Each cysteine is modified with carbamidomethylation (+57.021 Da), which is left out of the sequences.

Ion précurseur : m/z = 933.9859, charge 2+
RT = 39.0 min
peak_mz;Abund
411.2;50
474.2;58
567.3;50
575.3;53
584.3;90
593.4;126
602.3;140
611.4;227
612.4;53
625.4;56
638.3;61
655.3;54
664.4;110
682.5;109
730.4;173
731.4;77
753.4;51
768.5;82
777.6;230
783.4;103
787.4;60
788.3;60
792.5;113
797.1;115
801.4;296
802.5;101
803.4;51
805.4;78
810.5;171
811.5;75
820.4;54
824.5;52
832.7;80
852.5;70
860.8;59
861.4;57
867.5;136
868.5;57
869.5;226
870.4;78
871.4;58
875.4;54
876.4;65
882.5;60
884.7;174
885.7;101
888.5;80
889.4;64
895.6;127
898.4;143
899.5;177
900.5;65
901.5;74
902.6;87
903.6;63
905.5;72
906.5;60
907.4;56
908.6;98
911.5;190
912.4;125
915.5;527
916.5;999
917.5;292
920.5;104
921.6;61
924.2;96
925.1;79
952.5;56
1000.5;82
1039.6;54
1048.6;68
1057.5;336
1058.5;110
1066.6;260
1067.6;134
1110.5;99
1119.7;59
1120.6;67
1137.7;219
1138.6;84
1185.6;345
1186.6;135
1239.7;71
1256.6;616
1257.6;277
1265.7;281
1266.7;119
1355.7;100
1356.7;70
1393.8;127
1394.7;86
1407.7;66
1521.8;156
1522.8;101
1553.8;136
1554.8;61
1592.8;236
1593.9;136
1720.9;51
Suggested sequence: TVLPTVAQGAQAQQQAQQ
Certainty: 0.99
Modifications: none; Chemical formula: C78H131N25O28; Precursor mass error: -1.2 ppm; Intensity explained: 55%; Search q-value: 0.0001; Species: Chlamydomonas reinhardtii; Observed mass: 1865.957 Da; Order taken from the database: T1-L3, A10-Q11
Peak annotations: 411.2 [b4], 474.2 [y4], 584.3 [y5-18], 593.4 [b6-18], 602.3 [y5], 611.4 [b6], 612.4 [b6 isotope], 664.4 [b7-18], 682.5 [b7], 730.4 [y6], 731.4 [y6 isotope], 783.4 [y7-18], 792.5 [b8-18], 801.4 [y7], 802.5 [y7 isotope], 810.5 [b8], 811.5 [b8 isotope], 867.5 [b9], 868.5 [b9 isotope], 911.5 [y8-18], 920.5 [b10-18], 1000.5 [y9], 1039.6 [y10-18], 1048.6 [b11-18], 1057.5 [y10], 1058.5 [y10 isotope], 1066.6 [b11], 1067.6 [b11 isotope], 1119.7 [b12-18], 1120.6 [b12-17], 1137.7 [b12], 1138.6 [b12 isotope], 1185.6 [y11], 1186.6 [y11 isotope], 1239.7 [y12-17], 1256.6 [y12], 1257.6 [y12 isotope], 1265.7 [b13], 1266.7 [b13 isotope], 1355.7 [y13], 1356.7 [y13 isotope], 1393.8 [b14], 1394.7 [b14 isotope], 1521.8 [b15], 1522.8 [b15 isotope], 1553.8 [y15], 1554.8 [y15 isotope], 1592.8 [b16], 1593.9 [b16 isotope], 1720.9 [b17]

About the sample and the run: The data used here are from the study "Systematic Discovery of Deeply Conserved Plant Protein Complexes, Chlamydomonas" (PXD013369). Sample origin: Chlamydomonas reinhardtii. Sample conditions: run type: fraction series; material: whole cells; fraction: 50. Digest: trypsin. Fragmentation method: CID. Expect fragment mass errors of up to 0.5 m/z.